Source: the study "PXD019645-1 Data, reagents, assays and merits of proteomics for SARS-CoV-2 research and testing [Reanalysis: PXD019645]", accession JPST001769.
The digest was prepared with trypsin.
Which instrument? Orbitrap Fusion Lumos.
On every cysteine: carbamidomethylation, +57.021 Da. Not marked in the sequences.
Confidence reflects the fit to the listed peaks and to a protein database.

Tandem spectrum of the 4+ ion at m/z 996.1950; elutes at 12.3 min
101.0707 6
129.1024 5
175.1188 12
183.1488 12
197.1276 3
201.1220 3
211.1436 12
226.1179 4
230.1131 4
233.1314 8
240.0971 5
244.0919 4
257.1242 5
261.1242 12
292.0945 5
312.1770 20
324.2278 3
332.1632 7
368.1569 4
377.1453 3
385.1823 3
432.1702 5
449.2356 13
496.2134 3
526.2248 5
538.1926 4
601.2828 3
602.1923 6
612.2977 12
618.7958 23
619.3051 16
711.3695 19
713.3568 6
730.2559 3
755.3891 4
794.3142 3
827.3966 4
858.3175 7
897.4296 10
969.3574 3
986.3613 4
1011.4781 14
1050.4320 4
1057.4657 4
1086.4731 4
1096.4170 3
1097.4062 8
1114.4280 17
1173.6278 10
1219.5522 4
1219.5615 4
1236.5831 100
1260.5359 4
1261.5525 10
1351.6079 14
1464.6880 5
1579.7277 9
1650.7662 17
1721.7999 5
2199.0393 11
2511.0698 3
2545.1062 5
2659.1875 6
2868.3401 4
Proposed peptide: GSM(ox)YM(ox)QQQQPLLSTQDFNMAADIDPQNADVYHHR (confident)
Mods: oxidation on M3 and oxidation on M5
Molecular formula: C168H253N49O58S3
Theoretical neutral mass: 3980.7516 Da
Precursor error: -0.2 ppm
Bond coverage: 21 of 33
Order not shown by the fragments: G1-M3, Y4-M5, P10-L12, S13-D16, F17-M19, P25-Q26, A28-D29
Annotation: 1236.5831 y_10 | 618.7958 y_10 2+ | 312.1770 y_2 | 711.3695 y_5 | 1650.7662 y_14 | 1114.4280 b_9 | 1351.6079 y_11 | 1011.4781 y_8 | 449.2356 y_3 | 612.2977 y_4 | 183.1488 int PL-CO | 211.1436 int PL | 175.1188 y_1 | 897.4296 y_7 | 1579.7277 y_13 | 1097.4062 b_9-NH3 | 858.3175 b_7 | 602.1923 b_5 | 101.0707 imm(Q) | 1464.6880 y_12 | 2545.1062 y_22 | 257.1242 int QQ | 1721.7999 y_15 | 526.2248 int PQNAD | 292.0945 b_3 | 432.1702 int STQD | 1057.4657 y_18 2+ | 230.1131 int TQ | 538.1926 b_5-CH4SO | 1050.4320 b_9-CH4SO | 2868.3401 y_25 | 986.3613 b_8 | 1219.5615 y_10-NH3 | 226.1179 int QP | 244.0919 int QD | 324.2278 int PLL | 385.1823 int QQQ | 730.2559 b_6 | 377.1453 int DFN | 201.1220 int LS | 969.3574 b_8-NH3 | 794.3142 b_7-CH4SO | 1096.4170 b_9-H2O